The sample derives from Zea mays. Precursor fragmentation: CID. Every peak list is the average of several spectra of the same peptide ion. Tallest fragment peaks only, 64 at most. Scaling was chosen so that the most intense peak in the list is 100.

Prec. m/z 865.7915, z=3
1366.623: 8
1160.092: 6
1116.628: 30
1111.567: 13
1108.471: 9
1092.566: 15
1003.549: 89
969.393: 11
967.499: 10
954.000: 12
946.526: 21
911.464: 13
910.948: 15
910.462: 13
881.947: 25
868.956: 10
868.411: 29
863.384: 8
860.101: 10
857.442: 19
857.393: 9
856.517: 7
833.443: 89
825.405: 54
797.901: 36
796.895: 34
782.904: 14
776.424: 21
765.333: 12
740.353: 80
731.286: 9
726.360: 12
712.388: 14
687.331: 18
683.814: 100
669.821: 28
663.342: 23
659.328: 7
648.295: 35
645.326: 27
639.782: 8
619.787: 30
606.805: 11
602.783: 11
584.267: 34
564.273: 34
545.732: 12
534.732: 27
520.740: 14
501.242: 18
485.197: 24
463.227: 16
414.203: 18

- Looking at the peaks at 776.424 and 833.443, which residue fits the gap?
  The interval measures 57.019 and matches glycine (G), residue mass 57.021.

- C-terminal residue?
  K, lysine.

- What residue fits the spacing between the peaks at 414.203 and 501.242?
  The interval measures 87.039 and matches serine (S), residue mass 87.032.

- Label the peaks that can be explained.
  {"y4": 463.227, "y5 +T": 564.273, "y6 +V": 663.342, "y7 +I": 776.424, "y8 +G": 833.443, "y9 +I": 946.526, "y10 +G": 1003.549, "y11 +L": 1116.628, "y23++": 1160.092, "b3 +YLH": 414.203, "b4 +S": 501.242, "b6 +N(+0.98)D": 731.286, "b8 +TH": 969.393, "b8++": 485.197, "b9++ +V": 534.732, "b10++ +V": 584.267, "b11++ +A": 619.787, "b12++ +G": 648.295, "b13 +A": 1366.623, "b13++": 683.814, "b14++ +L": 740.353, "b15++ +L": 796.895, "b16++ +G": 825.405, "b17++ +I": 881.947, "b18++ +G": 910.462, "y6-H2O": 645.326, "b12-NH3++": 639.782, "precursor-NH3+++": 860.101, "b18++ M+1": 910.948, "b18++ M+2": 911.464}

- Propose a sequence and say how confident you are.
  YLHSN(+0.98)DTHVVAGALLGIGIVTC(+57.02)GVK
Est. probability: 0.99

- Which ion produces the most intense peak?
  At m/z 683.814: b13++, corresponding to the first 13 residues (YLHSNDTHVVAGA), charge 2+.

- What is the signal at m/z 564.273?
  The peak at m/z 564.273 is the ion y5, which here means the last 5 residues (TCGVK), charge 1+.